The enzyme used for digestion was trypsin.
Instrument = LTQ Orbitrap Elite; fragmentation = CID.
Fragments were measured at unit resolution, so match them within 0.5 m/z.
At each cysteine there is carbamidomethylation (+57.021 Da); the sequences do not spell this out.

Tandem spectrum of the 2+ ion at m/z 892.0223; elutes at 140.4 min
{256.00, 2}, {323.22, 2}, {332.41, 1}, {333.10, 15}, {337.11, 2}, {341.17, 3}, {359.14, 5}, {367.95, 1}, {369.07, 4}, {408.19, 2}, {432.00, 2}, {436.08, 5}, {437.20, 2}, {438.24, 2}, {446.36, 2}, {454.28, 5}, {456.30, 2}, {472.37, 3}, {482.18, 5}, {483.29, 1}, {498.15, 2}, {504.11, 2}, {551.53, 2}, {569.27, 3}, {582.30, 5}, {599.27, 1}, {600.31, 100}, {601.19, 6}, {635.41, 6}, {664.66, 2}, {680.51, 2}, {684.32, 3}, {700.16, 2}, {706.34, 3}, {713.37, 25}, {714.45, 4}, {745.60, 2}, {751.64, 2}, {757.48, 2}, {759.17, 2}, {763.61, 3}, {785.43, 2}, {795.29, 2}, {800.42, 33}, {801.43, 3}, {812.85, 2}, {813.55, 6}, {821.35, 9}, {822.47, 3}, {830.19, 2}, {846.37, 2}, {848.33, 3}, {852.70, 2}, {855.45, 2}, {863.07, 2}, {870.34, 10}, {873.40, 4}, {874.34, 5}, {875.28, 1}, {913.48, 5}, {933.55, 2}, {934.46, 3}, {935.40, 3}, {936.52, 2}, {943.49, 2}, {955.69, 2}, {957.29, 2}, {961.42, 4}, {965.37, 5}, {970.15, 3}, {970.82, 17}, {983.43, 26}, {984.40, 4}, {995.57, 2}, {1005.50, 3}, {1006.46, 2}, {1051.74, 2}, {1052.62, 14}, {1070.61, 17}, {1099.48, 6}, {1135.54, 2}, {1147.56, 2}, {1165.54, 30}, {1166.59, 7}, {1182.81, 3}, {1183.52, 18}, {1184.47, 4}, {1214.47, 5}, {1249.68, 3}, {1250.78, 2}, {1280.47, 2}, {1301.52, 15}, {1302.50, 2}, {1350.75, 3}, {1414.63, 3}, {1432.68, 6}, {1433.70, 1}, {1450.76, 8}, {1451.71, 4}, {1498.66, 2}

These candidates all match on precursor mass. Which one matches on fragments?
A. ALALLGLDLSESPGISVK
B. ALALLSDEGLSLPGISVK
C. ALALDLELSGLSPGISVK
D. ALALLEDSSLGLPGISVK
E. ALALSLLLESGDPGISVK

Select B (ALALLSDEGLSLPGISVK). Matched fragment ions of the b and y series: 12 for A, 23 for B, 12 for C, 16 for D and 16 for E.

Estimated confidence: 0.99
Labelled peaks: y(6) 600.31, y(8) 800.42, b(12)-18 1165.54, b(10) 983.43, y(7) 713.37, b(12) 1183.52, b(11) 1070.61, y(13) 1301.52, y(3) 333.10, b(11)-18 1052.62, b(9) 870.34, b(15) 1450.76, b(12)-18 isotope 1166.59, b(15)-18 1432.68, y(6) isotope 601.19, y(11) 1099.48, y(6)-18 582.30, b(10)-18 965.37, y(9) 913.48, a(5) 454.28, b(5) 482.18, b(12) isotope 1184.47, b(10) isotope 984.40, y(7) isotope 714.45, b(15) isotope 1451.71, b(4) 369.07, b(7) 684.32, y(14) 1414.63, y(8) isotope 801.43, a(4) 341.17, b(6) 569.27, b(8)-18 795.29, y(13) isotope 1302.50, y(4) 446.36, b(15)-18 isotope 1433.70, b(5) isotope 483.29